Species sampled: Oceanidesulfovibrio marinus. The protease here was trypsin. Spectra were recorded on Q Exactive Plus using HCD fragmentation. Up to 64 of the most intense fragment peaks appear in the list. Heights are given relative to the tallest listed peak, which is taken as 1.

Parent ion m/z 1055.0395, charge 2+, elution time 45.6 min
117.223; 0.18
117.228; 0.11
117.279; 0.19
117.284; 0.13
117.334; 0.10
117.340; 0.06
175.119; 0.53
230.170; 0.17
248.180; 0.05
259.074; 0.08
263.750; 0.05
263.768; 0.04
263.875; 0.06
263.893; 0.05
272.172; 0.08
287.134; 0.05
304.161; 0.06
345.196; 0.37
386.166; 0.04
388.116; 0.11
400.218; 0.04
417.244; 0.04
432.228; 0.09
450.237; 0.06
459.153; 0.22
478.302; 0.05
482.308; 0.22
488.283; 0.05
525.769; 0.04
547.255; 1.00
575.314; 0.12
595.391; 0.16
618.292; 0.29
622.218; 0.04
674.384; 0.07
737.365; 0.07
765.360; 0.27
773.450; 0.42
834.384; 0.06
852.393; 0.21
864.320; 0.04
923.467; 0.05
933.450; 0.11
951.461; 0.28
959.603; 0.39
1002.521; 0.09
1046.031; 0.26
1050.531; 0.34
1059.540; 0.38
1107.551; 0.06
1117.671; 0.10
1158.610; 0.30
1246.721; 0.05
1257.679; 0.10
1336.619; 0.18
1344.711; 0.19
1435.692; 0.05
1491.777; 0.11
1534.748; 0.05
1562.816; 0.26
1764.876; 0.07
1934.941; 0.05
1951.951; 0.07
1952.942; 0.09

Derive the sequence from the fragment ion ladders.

The 2+ precursor ion, m/z 1055.0395, has neutral mass 2108.064 Da.

Take water plus a proton (19.018) as the start and read the y series from the C-terminus:
y1 175.119: +156.101 = R
y2 304.161: +129.042 = E
y3 417.244: +113.083 = L/I
y4 488.283: +71.039 = A
y5 575.314: +87.031 = S
y6 674.384: +99.070 = V
y7 773.450: +99.066 = V
y? 1002.521: +229.071 = possibly D + N (order not shown)
y? 1059.540: +57.019 = G
y? 1158.610: +99.070 = V
y? 1257.679: +99.069 = V
y? 1344.711: +87.032 = S
y? 1491.777: +147.066 = F
y? 1562.816: +71.039 = A
y? 1764.876: +202.060 = possibly A + M, or D + S (order not shown)
From the final y ion to the full peptide (MH+): 344.20 = D with the terminal +229.16

b series from the N-terminal end, starting value H+ (1.007):
b1 345.196: +344.189 = D with the terminal +229.16
b2 432.228: +87.032 = S
b3 547.255: +115.027 = D
b4 618.292: +71.037 = A
b5 765.360: +147.068 = F
b6 852.393: +87.033 = S
b7 951.461: +99.068 = V
b8 1050.531: +99.070 = V
b9 1107.551: +57.020 = G
b? 1336.619: +229.068 = possibly D + N (order not shown)
b? 1435.692: +99.073 = V
b? 1534.748: +99.056 = V
b? 1934.941: +400.193 = residues not identified by this step
Interval from the last b ion to the full peptide (MH+ less H2O): 156.12 = R

That gives (tmt)-DSDAFSVVG[229.068 Da]VVSALER; these steps do not settle the rest. L stands for leucine or isoleucine, which have the same mass.

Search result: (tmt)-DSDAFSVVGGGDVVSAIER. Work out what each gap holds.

The gap of 229.068 is GGD, calculated 229.070.
Peptide mass: 2108.059 Da (calculated).

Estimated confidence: very strong, 99%
Peaks accounted for: 175.119 = y(1), 230.170 = whole tag, 287.134 = y(2)-NH3, 304.161 = y(2), 345.196 = b(1), 400.218 = y(3)-NH3, 417.244 = y(3), 432.228 = b(2), 488.283 = y(4), 547.255 = b(3), 575.314 = y(5), 618.292 = b(4), 674.384 = y(6), 737.365 = a(5), 765.360 = b(5), 773.450 = y(7), 834.384 = b(6)-H2O, 852.393 = b(6), 923.467 = a(7), 933.450 = b(7)-H2O, 951.461 = b(7), 1002.521 = y(10), 1046.031 = parent-H2O(2+), 1050.531 = b(8), 1059.540 = y(11), 1107.551 = b(9), 1158.610 = y(12), 1257.679 = y(13), 1336.619 = b(12), 1344.711 = y(14), 1435.692 = b(13), 1491.777 = y(15), 1534.748 = b(14), 1562.816 = y(16), 1764.876 = y(18), 1934.941 = b(18)